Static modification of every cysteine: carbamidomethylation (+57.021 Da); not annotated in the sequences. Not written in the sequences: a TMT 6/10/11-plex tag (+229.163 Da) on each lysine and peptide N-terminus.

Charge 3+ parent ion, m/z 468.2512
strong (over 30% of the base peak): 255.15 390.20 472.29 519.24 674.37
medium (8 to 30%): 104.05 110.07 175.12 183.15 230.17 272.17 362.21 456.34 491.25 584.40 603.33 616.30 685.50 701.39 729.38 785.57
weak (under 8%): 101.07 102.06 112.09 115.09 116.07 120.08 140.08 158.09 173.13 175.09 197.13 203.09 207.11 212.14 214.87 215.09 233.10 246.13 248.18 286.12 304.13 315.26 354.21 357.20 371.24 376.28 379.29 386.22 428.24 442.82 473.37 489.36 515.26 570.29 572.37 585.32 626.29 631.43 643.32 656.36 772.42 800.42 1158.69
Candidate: CEPIAMTVPR 99%
Modifications: only the fixed ones | Share of listed intensity explained: 72% | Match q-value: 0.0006 | Order not fixed by the main ion series: none
Peak labels: 102.06 imm. E, 104.05 imm. M, 112.09 imm. R-NH3, 158.09 y1-NH3, 175.09 internal AM-CO, 175.12 y1, 197.13 internal VP, 203.09 internal AM, 215.09 internal MT-H2O, 230.17 cleaved tag, 233.10 internal MT, 255.15 y2-NH3, 272.17 y2, 286.12 internal AMT-H2O, 304.13 internal AMT, 354.21 y3-NH3, 362.21 a1, 371.24 y3, 390.20 b1, 472.29 y4, 491.25 a2, 519.24 b2, 585.32 y5-H2O, 603.33 y5, 616.30 b3, 656.36 y6-H2O, 674.37 y6, 701.39 a4, 729.38 b4, 772.42 a5, 800.42 b5

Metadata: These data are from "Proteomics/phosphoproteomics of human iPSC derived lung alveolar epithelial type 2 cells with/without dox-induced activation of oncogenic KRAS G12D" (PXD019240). The sample analysed here came from Homo sapiens. Sample details: strain: iPSC line with NKX2-1 GFP and SFTPC tdTomato reporters; material: iPSC-derived alveolar epithelial type 2 cells; genotype: doxycycline-inducible KRAS G12D in AAVS1; extract: whole proteome; tmt mix: doxycycline vs vehicle. The digestion used trypsin. Note that the instrument was Q Exactive HF-X. Multiply charged fragments may be listed at their singly charged m/z, since the data were charge-deconvoluted.